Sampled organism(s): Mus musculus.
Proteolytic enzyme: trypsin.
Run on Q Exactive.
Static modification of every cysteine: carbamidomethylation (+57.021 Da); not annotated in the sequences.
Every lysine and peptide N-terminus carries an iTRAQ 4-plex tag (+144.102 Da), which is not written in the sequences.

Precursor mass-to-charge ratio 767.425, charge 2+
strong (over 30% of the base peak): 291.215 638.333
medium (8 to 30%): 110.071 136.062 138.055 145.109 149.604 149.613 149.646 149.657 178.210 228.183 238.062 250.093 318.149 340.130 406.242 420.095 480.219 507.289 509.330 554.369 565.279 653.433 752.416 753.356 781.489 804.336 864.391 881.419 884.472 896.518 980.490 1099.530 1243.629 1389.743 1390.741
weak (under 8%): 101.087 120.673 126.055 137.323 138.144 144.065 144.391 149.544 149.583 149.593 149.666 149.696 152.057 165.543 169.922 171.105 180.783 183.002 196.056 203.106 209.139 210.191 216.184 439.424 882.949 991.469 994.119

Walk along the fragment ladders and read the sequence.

The precursor has m/z 767.425 and charge 2+, which gives a neutral mass of 1532.835 Da.

Here is the y series, read from the C-terminus and starting from water plus a proton (19.018):
y1 291.215: +272.197 = K(+144.10)
y2 406.242: +115.027 = D
y3 507.289: +101.047 = T
y4 638.333: +131.044 = M
y5 753.356: +115.023 = D
y6 881.419: +128.063 = Q
y7 980.490: +99.071 = V
Intact peptide (MH+) less the final y ion: 553.35 = a gap (could be H + K(+144.10), after taking off the terminal +144.10, in either order)

The b-ion series, read from the N-terminus, with a start of 1.007 (one proton):
b2 554.369: +553.362 = a gap (could be H + K(+144.10), after taking off the terminal +144.10, in either order)
b3 653.433: +99.064 = V
b4 781.489: +128.056 = Q
b5 896.518: +115.029 = D
b 1243.629: +347.111 = residues left unassigned
Last b ion to whole peptide (MH+, less water): 272.20 = K(+144.10)

Sequence with mass gaps: {553.362}VQDMTDK.

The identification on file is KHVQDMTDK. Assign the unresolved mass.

Gap 553.362 -> [+144.1021]-K[+144.1021]H (553.358)
Calculated mass 1532.835 Da; observed 1532.835 Da.

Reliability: 99%
What each peak is: {"291.215": "y1", "638.333": "y4", "896.518": "b5", "406.242": "y2", "653.433": "b3", "145.109": "whole tag", "753.356": "y5", "507.289": "y3", "554.369": "b2", "980.490": "y7", "110.071": "imm(H)", "1243.629": "b8", "881.419": "y6", "864.391": "y6-NH3", "480.219": "internal-HVQD", "1099.530": "y8-H2O", "781.489": "b4"}